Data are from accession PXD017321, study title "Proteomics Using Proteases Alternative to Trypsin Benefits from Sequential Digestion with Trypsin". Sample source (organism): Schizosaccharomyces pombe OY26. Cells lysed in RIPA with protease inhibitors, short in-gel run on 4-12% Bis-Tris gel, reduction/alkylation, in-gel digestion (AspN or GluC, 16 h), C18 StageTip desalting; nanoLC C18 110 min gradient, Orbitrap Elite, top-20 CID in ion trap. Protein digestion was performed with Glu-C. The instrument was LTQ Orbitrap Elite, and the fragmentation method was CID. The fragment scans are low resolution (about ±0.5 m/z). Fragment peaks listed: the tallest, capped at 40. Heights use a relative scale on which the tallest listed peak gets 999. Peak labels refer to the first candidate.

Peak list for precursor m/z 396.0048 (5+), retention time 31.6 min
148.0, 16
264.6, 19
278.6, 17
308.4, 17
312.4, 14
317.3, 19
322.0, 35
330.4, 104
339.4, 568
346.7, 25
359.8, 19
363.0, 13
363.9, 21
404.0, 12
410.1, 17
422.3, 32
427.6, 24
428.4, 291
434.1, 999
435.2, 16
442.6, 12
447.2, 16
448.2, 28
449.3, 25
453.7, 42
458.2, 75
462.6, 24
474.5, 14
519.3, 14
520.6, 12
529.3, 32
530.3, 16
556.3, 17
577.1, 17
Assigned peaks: 448.2 y(4), 339.4 y(6)++ +TK, 434.1 b(11)+++, 330.4 y(6)-H2O++
Assignment: FDRHSQTGRVDTKKATE
Assignment confidence: strong, 90%
Modified residues: none
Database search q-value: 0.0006
Neutral mass: 1974.988 Da